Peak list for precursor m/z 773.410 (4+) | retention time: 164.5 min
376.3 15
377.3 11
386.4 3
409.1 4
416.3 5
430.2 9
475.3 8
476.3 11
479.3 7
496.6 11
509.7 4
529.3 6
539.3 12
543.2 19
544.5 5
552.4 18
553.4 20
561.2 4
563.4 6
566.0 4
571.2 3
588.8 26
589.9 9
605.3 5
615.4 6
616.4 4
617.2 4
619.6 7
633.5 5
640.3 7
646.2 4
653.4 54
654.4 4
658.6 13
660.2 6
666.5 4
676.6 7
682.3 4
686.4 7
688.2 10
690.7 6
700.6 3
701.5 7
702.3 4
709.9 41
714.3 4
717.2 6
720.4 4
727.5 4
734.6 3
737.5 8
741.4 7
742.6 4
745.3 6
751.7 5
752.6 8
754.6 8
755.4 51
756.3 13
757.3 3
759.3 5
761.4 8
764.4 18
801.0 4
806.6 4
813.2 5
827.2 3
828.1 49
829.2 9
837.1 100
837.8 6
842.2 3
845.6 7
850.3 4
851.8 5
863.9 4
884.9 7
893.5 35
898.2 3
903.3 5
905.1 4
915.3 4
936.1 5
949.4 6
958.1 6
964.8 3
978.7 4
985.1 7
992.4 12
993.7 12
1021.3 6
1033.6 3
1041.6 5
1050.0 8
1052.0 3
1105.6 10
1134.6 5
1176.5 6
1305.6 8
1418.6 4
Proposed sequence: (tmt)-EALAQC(triox)VLAEIPQQVVGYFNTYK(tmt) [0.85]
Chemical formula: C134[13C]8H222N30[15N]2O42S | Calculated mass: 3089.6149 Da | Bond coverage: 11 of 22 | Protein: Copine-3 (CPNE3, O75131) | Location: 501-523 | Organism: Homo sapiens | Residues the ladder does not order: E1-A2, A4-V7, P12-F19
Interpreted peaks: 376.3 y1 +K(tmt), 539.3 y2 +Y, 640.3 y3 +T, 754.6 y4 +N, 837.1 y12^2+, 958.1 y14^2+ +EI, 993.7 y15^2+ +A, 1050.0 y16^2+ +L, 430.2 b2 +(tmt)-EA, 543.2 b3 +L, 992.4 b7, 1105.6 b8 +L, 553.4 b8^2+, 1176.5 b9 +A, 588.8 b9^2+, 1305.6 b10 +E, 653.4 b10^2+, 709.9 b11^2+ +I, 828.1 y12-18^2+, 893.5 b6 or y13^2+

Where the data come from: Sample origin: Homo sapiens. Experimental condition: fraction: 2. The protein sample was treated with trypsin for digestion. Spectra from Orbitrap Fusion Lumos, fragmentation method CID. Fragment m/z values are accurate only to about 0.5.